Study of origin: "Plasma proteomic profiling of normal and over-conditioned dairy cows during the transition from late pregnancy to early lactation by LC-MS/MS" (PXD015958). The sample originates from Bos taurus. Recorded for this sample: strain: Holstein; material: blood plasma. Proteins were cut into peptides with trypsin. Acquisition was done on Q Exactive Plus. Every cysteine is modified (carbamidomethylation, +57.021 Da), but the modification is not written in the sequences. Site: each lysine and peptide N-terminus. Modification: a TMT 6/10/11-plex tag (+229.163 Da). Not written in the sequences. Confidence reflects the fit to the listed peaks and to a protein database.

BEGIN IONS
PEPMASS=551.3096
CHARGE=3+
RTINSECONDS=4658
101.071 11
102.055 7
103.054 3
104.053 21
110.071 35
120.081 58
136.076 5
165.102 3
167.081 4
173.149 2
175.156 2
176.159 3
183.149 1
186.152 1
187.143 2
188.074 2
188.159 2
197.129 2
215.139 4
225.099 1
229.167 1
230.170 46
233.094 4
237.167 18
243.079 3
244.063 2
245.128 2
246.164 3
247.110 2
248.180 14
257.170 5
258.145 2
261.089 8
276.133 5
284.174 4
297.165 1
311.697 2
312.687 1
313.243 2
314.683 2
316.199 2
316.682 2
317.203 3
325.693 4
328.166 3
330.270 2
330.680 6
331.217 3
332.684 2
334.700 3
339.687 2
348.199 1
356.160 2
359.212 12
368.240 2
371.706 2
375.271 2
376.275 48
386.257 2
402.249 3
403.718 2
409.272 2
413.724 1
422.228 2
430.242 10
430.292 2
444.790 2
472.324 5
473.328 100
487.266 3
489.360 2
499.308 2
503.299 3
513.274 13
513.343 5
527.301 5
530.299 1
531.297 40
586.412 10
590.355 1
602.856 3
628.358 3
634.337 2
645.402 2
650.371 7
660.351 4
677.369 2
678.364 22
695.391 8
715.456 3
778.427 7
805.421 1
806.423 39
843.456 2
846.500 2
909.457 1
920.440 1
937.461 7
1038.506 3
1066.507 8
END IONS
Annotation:
mz,ion
376.275,y(1)
473.328,y(2)
237.167,y(2)(2+)
586.412,y(3)
715.456,y(4)
846.500,y(5)
359.212,b(1)
531.297,b(3)
678.364,b(4)
806.423,b(5)
937.461,b(6)
1066.507,b(7)
660.351,b(4)-H2O
920.440,b(6)-NH3
331.217,a(1)
503.299,a(3)
650.371,a(4)
778.427,a(5)
1038.506,a(7)
233.094,int. ME-CO
243.079,int. ME-H2O
261.089,int. ME
276.133,int. FQ
101.071,imm Q
102.055,imm E
104.053,imm M
120.081,imm F
230.170,tag ion
Rank 1: EATFQMELPK
Assignment confidence: 0.99
Modifications: only the fixed ones
Elemental formula: C69[13C]8H124N14[15N]2O21S
Theoretical neutral mass: 1650.9057 Da
Mass error: +0.8 ppm
Bonds covered: 8 of 9
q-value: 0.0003
Source protein: Inter-alpha-trypsin inhibitor heavy chain H4 (ITIH4, Q3T052)
Protein positions: 67-76
Taxon: Bos taurus
Measured neutral mass: 1650.907 Da
Residues whose order the peaks leave open: A2-T3